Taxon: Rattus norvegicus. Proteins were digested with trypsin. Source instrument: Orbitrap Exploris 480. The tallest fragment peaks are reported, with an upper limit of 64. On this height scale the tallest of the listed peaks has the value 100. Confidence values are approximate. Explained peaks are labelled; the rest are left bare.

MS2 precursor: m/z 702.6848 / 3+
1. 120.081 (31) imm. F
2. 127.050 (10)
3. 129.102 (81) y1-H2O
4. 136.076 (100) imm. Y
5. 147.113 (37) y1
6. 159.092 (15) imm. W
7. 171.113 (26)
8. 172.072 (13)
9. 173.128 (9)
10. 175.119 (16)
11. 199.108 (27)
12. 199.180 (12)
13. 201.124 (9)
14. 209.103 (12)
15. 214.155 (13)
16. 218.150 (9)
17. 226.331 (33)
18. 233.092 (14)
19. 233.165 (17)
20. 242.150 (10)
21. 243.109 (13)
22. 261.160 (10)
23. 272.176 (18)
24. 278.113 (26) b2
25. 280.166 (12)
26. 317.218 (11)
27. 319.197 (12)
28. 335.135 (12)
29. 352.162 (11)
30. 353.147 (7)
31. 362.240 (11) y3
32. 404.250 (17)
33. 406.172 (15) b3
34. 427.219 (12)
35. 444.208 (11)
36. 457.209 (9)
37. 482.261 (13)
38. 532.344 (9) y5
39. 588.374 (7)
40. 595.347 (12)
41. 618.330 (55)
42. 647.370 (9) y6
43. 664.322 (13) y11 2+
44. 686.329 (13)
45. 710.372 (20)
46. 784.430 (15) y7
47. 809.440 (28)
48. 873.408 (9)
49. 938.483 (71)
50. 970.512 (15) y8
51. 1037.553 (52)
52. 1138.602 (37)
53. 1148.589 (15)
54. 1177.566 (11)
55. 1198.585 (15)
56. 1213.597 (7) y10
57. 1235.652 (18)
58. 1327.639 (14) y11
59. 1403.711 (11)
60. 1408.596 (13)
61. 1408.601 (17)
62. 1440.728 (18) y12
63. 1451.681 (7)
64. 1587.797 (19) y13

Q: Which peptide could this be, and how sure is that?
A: {"YNQLFINNEWHDAVSKK": "99%"}

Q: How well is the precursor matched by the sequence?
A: Theoretical m/z = 702.6850, thus error = -0.2 ppm.

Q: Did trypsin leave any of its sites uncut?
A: 1 missed: after K16.